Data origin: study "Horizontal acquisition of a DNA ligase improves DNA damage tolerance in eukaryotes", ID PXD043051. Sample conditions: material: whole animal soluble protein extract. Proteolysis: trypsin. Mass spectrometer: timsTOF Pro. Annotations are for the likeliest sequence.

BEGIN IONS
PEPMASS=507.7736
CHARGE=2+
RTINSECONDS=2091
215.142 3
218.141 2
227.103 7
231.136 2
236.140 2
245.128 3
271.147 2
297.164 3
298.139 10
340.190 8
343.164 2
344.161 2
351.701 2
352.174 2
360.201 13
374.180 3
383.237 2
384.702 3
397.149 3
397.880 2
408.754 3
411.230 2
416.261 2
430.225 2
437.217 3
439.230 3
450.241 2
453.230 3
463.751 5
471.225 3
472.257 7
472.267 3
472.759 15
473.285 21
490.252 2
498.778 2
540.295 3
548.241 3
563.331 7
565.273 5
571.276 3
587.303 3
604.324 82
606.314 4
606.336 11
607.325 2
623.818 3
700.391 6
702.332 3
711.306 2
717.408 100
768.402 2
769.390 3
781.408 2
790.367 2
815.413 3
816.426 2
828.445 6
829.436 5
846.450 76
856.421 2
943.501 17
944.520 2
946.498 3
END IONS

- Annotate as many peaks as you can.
  360.201 y3
473.285 y4
604.324 y5
717.408 y6
846.450 y7
943.501 y8
472.257 y8(2+)
298.139 b3
411.230 b4
769.390 b7
587.303 y5-17
700.391 y6-17
828.445 y7-18
829.436 y7-17
463.751 y8-17(2+)
498.778 parent-18(2+)
227.103 internal PE
471.225 internal PEIM

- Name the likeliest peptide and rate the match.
  APEIMLNAR, secure, 99%

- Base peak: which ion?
  The identity of the m/z 717.408 peak is y6: the last 6 residues (IMLNAR), charge 1+.

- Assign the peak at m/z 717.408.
  The annotation at m/z 717.408 is y6, which stands for the last 6 residues (IMLNAR), charge 1+.